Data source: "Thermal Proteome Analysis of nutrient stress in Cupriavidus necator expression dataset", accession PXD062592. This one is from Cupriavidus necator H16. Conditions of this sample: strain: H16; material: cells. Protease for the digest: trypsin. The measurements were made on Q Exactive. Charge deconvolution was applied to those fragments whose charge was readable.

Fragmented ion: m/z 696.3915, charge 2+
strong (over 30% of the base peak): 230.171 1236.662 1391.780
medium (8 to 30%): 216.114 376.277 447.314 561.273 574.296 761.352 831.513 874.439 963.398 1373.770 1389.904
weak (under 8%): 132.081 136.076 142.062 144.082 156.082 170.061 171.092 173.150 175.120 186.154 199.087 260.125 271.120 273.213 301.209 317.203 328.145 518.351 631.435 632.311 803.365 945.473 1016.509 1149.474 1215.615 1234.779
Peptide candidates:
#1 [TMT6plex]-SEDAELAAK[TMT6plex] | 99%
Molecular formula: C54[13C]8H104N12[15N]2O21; Theoretical neutral mass: 1390.7710 Da; Intensity explained: 56%; Cleavages seen: 7 of 8; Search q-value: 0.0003; Observed mass: 1390.768 Da; Order not shown by the fragments: E2-D3
Annotated peaks:
230.171	cleaved tag
317.203	b1
376.277	y1
447.314	y2
518.351	y3
561.273	b3
631.435	y4
632.311	b4
761.352	b5
831.513	y6
874.439	b6
945.473	b7
1016.509	b8
1391.780	prec